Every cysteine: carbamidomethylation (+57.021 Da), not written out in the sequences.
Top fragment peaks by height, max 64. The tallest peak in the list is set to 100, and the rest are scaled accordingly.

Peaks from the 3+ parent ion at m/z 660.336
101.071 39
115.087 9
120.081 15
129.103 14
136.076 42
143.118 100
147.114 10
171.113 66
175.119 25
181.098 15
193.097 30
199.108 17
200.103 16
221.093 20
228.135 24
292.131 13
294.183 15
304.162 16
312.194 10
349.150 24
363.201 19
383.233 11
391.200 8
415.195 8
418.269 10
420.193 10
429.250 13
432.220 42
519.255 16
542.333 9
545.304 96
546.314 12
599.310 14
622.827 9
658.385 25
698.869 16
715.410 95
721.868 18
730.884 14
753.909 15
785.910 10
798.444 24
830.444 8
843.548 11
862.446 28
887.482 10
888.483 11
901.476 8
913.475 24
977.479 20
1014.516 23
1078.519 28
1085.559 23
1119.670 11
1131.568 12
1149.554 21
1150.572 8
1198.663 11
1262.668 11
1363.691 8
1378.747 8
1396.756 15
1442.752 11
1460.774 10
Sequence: AVGYQPTLATDM[Oxidation]GLLQER
Confidence: 0.99
Alternatives: n/a
Chemical formula: C85H139N23O29S
Monoisotopic mass: 1977.9830 Da
Intensity explained: 76%
Backbone bonds with an ion: 15 of 17
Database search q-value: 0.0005
From protein: ATP synthase subunit beta, mitochondrial (ATP2, P00830)
Residues: 311-328
Species: Saccharomyces cerevisiae
Termini: one end was not made by the enzyme
Order not fixed by the main ion series: A1-V2, T7-L8
Identified fragments: {"101.071": "immonium Q", "136.076": "immonium Y", "143.118": "a2", "171.113": "b2", "175.119": "y1", "181.098": "int PT-H2O", "193.097": "int GY-CO", "199.108": "int PT", "221.093": "int GY", "228.135": "b3", "292.131": "int YQ", "294.183": "int PTL-H2O", "304.162": "y2", "312.194": "int PTL", "349.150": "int GYQ", "363.201": "a4", "391.200": "b4", "415.195": "y3-NH3", "432.220": "y3", "519.255": "b5", "545.304": "y4", "622.827": "y11-H2O^2", "658.385": "y5", "715.410": "y6", "721.868": "y13-H2O^2", "730.884": "y13^2", "798.444": "y7-CH4SO", "830.444": "b8", "862.446": "y7", "901.476": "b9", "913.475": "y8-CH4SO", "977.479": "y8", "1014.516": "y9-CH4SO", "1078.519": "y9", "1085.559": "y10-CH4SO", "1149.554": "y10", "1363.691": "y12"}

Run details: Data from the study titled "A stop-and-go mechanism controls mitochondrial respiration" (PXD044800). The origin of the sample is Saccharomyces cerevisiae. Recorded for this sample: material: mitochondria. Digestion protease: trypsin. Run on Orbitrap Exploris 480.